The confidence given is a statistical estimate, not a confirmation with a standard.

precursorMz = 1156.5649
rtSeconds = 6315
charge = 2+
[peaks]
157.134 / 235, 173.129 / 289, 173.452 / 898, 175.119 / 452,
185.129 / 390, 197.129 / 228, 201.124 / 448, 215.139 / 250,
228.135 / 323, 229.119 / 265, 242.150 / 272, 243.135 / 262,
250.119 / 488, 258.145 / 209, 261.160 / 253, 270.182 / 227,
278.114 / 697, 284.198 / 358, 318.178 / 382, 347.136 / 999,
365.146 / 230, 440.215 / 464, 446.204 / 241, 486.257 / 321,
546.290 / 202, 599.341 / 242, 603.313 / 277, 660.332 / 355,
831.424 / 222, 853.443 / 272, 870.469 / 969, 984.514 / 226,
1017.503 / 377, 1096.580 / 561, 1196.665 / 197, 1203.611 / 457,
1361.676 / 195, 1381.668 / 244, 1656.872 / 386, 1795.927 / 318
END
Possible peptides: {"NYSVTSADITEFNPLNDINGK": 0.90}
Mods: none | Molecular formula: C100H154N26O37 | Calculated mass: 2311.0968 Da | From protein: arginase (cad, D5RE99) | Neutral mass: 2311.115 Da | Stretches of unproven order: N1-Y2, V4-I9, T10-F12, P14-L15, D17-I18, N19-K21
Fragment matches:
318.18: y3+
546.29: y5+
660.33: y6+
870.47: y8+
984.51: y9+
1361.68: y12+
278.11: b2+
365.15: b3+
853.44: y8-NH3+
347.14: b3-H2O+
446.20: b4-H2O+
250.12: a2+
440.22: int. PLND

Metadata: Organism(s): Fusobacterium nucleatum subsp. nucleatum ATCC 23726. Recorded for this sample: strain: ATCC 23726; material: cells; genome: NZ_CP028109.1. The proteins underwent trypsin digestion. The instrument was Orbitrap Fusion, and the fragmentation method was HCD.